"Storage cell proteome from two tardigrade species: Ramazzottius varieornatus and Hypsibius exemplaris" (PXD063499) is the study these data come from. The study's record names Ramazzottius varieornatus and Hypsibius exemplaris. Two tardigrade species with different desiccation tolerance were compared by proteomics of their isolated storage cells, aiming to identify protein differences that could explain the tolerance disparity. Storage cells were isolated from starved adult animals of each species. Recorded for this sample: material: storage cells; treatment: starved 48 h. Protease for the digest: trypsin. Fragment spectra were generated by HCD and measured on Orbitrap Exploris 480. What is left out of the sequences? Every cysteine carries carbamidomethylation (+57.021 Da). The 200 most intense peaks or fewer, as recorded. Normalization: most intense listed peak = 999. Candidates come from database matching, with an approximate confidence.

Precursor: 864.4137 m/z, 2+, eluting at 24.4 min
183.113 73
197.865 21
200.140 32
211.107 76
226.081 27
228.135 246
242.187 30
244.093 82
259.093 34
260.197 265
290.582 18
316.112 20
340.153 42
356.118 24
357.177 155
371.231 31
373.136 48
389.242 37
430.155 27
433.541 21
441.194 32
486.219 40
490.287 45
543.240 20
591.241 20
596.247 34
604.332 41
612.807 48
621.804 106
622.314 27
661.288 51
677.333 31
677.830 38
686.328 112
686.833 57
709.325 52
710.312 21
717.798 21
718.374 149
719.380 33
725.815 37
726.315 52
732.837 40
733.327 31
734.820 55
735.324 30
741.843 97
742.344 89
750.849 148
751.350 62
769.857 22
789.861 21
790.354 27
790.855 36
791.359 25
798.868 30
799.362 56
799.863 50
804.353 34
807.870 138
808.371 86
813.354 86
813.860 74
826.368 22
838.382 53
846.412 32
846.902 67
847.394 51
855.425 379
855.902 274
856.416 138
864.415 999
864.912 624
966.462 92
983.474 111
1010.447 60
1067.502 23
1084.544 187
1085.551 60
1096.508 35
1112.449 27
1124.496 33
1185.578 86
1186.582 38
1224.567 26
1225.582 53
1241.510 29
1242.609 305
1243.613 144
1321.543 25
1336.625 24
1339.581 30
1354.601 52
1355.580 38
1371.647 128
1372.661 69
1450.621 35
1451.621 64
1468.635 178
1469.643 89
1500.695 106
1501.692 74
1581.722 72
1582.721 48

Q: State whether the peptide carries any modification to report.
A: No, there is none to report.

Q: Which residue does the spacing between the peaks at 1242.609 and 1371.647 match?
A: Observed 129.038, residue mass 129.043, matched to glutamate (E).

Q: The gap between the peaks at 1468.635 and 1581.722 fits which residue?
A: Observed difference: 113.087. Matching residue: leucine or isoleucine (L/I). Residue mass: 113.084.

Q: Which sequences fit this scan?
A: LNEEGTTQHNNTEIK (secure)

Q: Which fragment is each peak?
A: 864.415: precursor^2+ | 864.912: precursor^2+ M+1 | 855.425: y7 | 1242.609: y11 | 855.902: precursor-NH3^2+ | 260.197: y2 | 228.135: b2 | 1084.544: y9 | 1468.635: b13 | 357.177: b3 | 718.374: y6 | 750.849: y13^2+ | 1243.613: y11 M+1 | 807.870: y14^2+ | 1371.647: y12 | 686.328: y12^2+ | 1500.695: y13 | 621.804: y11^2+ | 741.843: y13-H2O^2+ | 966.462: y8-NH3 | 742.344: y13-H2O^2+ M+1 | 1469.643: b13 M+1 | 808.371: y14^2+ M+1 | 1185.578: y10 | 244.093: internal-NE | 211.107: b2-NH3 | 1501.692: y13 M+1 | 1581.722: b14 | 1372.661: y12 M+1 | 1451.621: b13-NH3 | 751.350: y13^2+ M+1 | 1085.551: y9 M+1 | 1010.447: b9 | 686.833: y12^2+ M+1 | 799.362: y14-NH3^2+ | 734.820: b13^2+ | 1225.582: y11-NH3 | 726.315: b13-NH3^2+ | 661.288: b12-H2O^2+ | 799.863: y14-NH3^2+ M+1 | 612.807: y11-H2O^2+ | 373.136: internal-NEE | 1582.721: b14 M+1 | 490.287: y4 | 340.153: b3-NH3 | 604.332: y5 | 486.219: b4 | 1186.582: y10 M+1 | 389.242: y3 | 725.815: b13-H2O^2+ | 1450.621: b13-H2O | 1096.508: a10 | 259.093: internal-EE | 719.380: y6 M+1 | 1124.496: b10 | 200.140: a2 | 371.231: y3-H2O | 798.868: y14-H2O^2+ | 735.324: b13^2+ M+1 | 242.187: y2-H2O | 1339.581: b12 | 226.081: internal-NE-H2O | 430.155: internal-NEEG | 1067.502: y9-NH3 | 543.240: b5 | 316.112: internal-EEG

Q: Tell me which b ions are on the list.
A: b2, b3, b4, b5, b9, b10, b12, b13 and b14.